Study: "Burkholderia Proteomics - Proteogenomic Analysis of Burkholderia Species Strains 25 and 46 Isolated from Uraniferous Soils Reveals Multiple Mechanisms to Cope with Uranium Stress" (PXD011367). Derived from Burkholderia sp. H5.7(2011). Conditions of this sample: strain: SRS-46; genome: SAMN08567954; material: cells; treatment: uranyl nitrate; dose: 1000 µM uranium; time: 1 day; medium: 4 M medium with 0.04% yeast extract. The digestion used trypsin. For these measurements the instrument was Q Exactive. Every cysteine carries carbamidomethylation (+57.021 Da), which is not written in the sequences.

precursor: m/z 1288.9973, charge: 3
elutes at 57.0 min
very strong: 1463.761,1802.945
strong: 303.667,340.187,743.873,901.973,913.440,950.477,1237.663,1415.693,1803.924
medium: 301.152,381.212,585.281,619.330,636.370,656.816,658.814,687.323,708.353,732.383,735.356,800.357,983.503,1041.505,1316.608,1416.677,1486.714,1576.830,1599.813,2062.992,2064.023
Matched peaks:
| m/z | ion |
|---|---|
| 381.212 | y_3 +YAK |
| 636.370 | y_6 +AAL |
| 1237.663 | y_11 |
| 619.330 | y_11++ |
| 1463.761 | y_13 +PE |
| 732.383 | y_13++ |
| 1576.830 | y_14 +L |
| 1802.945 | y_16 +PE |
| 901.973 | y_16++ |
| 983.503 | y_17++ +Y |
| 800.357 | b_7 |
| 913.440 | b_8 +I |
| 1041.505 | b_9 +Q |
| 585.281 | b_10++ +Q |
| 1316.608 | b_11 +F |
| 658.814 | b_11++ |
| 1415.693 | b_12 +V |
| 708.353 | b_12++ |
| 1486.714 | b_13 +A |
| 743.873 | b_13++ |
| 1599.813 | b_14 +I |
| 950.477 | b_17++ +TQA |
| 2062.992 | b_18 +Y |
| 735.356 | b_13-NH3++ |
| 301.152 | TQA internal |
| 340.187 | PEL internal |
Proposed peptide: LNRDDDAIQQFVAITQAYPELPEPYNNLAALYAK (probable, 90%)
Modifications: none; Monoisotopic mass: 3863.9370 Da; Explained intensity: 84%; Backbone bonds with an ion: 15 of 33; Neutral mass: 3863.970 Da; Residues the ladder does not order: L1-A7, T15-A17, P19-E20, P22-E23, P24-L28, A29-L31, Y32-K34